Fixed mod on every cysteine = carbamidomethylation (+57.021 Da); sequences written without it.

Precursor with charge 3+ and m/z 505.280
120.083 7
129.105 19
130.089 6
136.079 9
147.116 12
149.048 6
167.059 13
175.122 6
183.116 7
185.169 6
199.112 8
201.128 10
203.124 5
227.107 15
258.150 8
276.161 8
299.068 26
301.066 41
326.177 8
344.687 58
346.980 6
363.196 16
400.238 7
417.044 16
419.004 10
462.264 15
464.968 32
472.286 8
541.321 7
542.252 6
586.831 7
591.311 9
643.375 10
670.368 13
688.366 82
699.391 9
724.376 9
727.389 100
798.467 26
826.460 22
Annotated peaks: b7 727.39, a8 798.47, b8 826.46, y4 462.26, b6 670.37, y2 276.16, y2-H2O 258.15, b5 541.32, y1-NH3 130.09
ID: VKLEAEGVPEVSEK
Match probability: 0.90
Elemental formula: C66H112N16O24; Monoisotopic mass: 1512.8035 Da; Matched intensity: 30%; Source protein: Glutaredoxin-3 (GLRX3, O76003); Position in protein: 66-79; Protein's organism: Homo sapiens; Measured neutral mass: 1512.818 Da; Residues the ladder does not order: V1-A5, P9-E10, V11-S12, E13-K14

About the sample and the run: The sample derives from Homo sapiens. Precursors were fragmented using HCD.